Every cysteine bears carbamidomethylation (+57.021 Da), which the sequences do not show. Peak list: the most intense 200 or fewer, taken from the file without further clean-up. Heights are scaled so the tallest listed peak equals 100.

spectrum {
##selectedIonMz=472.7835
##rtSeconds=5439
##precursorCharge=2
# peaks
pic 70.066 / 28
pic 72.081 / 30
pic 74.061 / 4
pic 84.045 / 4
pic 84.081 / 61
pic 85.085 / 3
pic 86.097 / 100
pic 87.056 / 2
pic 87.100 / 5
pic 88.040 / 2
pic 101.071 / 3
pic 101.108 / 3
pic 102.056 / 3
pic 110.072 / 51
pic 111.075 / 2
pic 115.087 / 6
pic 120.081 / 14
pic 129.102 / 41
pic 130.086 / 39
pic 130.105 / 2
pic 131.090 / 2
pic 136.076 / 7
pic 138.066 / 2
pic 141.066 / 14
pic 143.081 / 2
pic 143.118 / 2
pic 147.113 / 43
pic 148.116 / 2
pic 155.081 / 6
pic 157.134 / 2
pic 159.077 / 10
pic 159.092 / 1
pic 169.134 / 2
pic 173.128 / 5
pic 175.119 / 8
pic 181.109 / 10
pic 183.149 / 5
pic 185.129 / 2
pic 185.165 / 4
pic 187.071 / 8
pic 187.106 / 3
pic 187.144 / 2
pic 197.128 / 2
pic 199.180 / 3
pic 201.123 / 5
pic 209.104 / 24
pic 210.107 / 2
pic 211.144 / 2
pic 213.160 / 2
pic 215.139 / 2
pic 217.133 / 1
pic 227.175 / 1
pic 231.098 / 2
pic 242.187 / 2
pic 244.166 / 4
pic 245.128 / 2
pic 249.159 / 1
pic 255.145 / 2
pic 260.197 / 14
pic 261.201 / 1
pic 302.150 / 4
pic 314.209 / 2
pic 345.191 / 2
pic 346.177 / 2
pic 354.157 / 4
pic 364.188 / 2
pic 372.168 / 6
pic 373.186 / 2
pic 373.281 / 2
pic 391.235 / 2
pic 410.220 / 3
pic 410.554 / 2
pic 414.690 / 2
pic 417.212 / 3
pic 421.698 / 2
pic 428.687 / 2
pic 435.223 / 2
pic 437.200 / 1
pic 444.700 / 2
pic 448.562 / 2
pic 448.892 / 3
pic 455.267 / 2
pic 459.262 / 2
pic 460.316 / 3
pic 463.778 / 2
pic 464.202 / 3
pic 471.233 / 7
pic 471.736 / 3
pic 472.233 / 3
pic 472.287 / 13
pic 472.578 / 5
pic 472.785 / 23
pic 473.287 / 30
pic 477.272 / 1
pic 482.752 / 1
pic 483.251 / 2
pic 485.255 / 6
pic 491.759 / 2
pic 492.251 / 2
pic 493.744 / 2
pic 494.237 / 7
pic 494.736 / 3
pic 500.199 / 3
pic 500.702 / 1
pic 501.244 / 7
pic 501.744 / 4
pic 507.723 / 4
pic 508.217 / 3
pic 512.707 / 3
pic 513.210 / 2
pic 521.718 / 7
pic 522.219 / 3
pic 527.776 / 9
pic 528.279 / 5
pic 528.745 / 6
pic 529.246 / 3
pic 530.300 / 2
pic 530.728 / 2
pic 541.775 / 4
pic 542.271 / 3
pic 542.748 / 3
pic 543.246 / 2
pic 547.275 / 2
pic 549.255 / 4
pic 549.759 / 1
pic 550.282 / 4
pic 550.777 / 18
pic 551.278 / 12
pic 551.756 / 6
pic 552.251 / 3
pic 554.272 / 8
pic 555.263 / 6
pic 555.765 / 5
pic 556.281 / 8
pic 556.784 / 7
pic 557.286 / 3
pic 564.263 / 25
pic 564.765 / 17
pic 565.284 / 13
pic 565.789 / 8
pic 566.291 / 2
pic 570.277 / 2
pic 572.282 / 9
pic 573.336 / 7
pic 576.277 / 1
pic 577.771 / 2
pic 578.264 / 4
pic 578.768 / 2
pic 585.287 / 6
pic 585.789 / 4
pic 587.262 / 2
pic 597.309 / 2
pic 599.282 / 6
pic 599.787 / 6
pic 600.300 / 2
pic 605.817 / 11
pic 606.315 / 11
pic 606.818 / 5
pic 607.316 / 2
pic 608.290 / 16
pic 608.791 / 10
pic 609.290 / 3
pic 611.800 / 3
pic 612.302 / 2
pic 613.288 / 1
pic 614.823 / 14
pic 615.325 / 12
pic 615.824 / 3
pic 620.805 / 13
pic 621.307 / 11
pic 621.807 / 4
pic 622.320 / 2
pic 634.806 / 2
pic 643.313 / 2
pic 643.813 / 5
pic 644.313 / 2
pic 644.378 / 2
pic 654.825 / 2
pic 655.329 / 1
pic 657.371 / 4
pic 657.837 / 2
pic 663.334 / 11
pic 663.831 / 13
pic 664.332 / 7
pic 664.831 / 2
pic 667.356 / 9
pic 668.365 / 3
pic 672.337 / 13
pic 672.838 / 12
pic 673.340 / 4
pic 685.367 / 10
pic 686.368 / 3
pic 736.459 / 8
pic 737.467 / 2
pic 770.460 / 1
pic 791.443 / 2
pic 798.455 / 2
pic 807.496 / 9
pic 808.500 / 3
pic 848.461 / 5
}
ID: HAYLSLLK, 99%
Mods: none | Theoretical neutral mass: 943.5491 Da | Error: +3.5 ppm | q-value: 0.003 | Protein: Cullin-associated NEDD8-dissociated protein 1 (CAND1, Q86VP6) | Location: 396-403 | Taxon: Homo sapiens | Neutral mass: 943.552 Da
Ions assigned:
y1: 147.11
y2: 260.20
y3: 373.28
y4: 460.32
y6: 736.46
y7: 807.50
b2: 209.10
b3: 372.17
b4: 485.26
b5: 572.28
b6: 685.37
b7: 798.46
y1-H2O: 129.10
y1-NH3: 130.09
y2-H2O: 242.19
b3-H2O: 354.16
b5-H2O: 554.27
b6-H2O: 667.36
a2: 181.11
a6: 657.37
a7: 770.46
prec-H2O++: 463.78
prec++: 472.79
LSL internal: 314.21
YLS-H2O internal: 346.18
YLS internal: 364.19
AYLS internal: 435.22
YLSL internal: 477.27
imm K-NH3: 84.08
imm L/I: 86.10
imm K: 101.11
imm H: 110.07
imm Y: 136.08
imm K-NH3 M+1: 85.09
imm L/I M+1: 87.10
imm H M+1: 111.08
y1-H2O M+1: 130.11
y1-NH3 M+1: 131.09
y1 M+1: 148.12
b2 M+1: 210.11
y2 M+1: 261.20
b6-H2O M+1: 668.37
b6 M+1: 686.37
y6 M+1: 737.47
y7 M+1: 808.50

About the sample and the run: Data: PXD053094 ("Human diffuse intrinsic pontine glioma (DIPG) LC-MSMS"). The sample is from Homo sapiens. Recorded for this sample: material: anti-Flag immunoprecipitate from whole-cell lysate; extract: Flag affinity pull-down, SDS-PAGE gel bands. Digestion enzyme: trypsin. Instrument = Q Exactive HF; fragmentation = HCD.